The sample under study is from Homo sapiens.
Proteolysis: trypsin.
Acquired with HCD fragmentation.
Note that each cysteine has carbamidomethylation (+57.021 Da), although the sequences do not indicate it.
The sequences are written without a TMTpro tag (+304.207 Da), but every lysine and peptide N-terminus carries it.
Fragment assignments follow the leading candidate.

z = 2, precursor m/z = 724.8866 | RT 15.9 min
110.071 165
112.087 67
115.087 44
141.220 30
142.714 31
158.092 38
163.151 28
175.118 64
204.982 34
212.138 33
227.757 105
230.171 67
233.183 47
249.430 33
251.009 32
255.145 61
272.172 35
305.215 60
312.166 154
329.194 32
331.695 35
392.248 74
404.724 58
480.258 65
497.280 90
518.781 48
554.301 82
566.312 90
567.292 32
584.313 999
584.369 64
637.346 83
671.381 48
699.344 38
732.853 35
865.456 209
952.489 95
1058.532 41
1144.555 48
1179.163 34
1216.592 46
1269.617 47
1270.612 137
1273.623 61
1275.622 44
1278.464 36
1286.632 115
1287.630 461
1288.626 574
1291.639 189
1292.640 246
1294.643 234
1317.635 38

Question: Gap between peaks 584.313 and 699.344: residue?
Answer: The step is 115.031; aspartate (D) has residue mass 115.027 and matches it.

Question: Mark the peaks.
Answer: [(175.118, "y1+ +R"), (272.172, "y2+ +P"), (329.194, "y3+ +G"), (497.280, "y5+ +PA"), (584.313, "y6+ +S"), (699.344, "y7+ +D"), (392.248, "b1+ +S"), (566.312, "b3+ +SS"), (637.346, "b4+ +A"), (865.456, "b6+ +LD"), (952.489, "b7+ +S"), (158.092, "y1-NH3+"), (255.145, "y2-NH3+"), (312.166, "y3-NH3+"), (480.258, "y5-NH3+"), (567.292, "y6-NH3+"), (112.087, "imm. R-NH3"), (305.215, "tag ion")]

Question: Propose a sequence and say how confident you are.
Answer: SSSALDSPAGPR
Confidence in the match: confident
Other possibilities: none in contention

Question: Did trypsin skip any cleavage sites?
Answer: Zero missed sites.

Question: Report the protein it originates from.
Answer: Centrosomal protein of 131 kDa (CEP131, Q9UPN4), residues 144 to 155.

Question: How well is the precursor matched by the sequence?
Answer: m/z calculated: 724.8869. Resulting error: -0.4 ppm.